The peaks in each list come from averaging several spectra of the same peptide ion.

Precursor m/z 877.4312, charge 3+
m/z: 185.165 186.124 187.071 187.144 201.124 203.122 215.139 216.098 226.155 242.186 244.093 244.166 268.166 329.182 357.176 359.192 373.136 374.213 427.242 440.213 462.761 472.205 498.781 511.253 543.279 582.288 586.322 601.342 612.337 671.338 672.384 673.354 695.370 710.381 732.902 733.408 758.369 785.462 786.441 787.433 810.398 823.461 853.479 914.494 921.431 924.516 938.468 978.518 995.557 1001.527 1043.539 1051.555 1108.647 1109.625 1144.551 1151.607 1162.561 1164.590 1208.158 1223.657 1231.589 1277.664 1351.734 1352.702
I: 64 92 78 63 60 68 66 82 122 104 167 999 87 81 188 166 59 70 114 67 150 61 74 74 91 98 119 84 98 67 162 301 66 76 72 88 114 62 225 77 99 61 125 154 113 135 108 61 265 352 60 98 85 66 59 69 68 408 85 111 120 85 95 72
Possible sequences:
  DAGEVVIGSDIETLSDDELANLAQR (0.90)
Modifications: none; Matched intensity: 14%; Backbone bonds with an ion: 10 of 24; From protein: Magnesium-transporting ATPase, P-type 1 (mgtA, P0ABB8); Position in protein: 586-610; Organism: Escherichia coli
Peaks accounted for: 187.071 [b2+]; 216.098 [a3+]; 244.093 [b3+]; 373.136 [b4+]; 374.213 [y3+]; 472.205 [b5+]; 601.342 [y5+]; 672.384 [y6+]; 785.462 [y7+]; 810.398 [b9-H2O+]; 1144.551 [y10+]; 1231.589 [y11+]

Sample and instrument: Source species: Escherichia coli. Note that fragmentation was by HCD.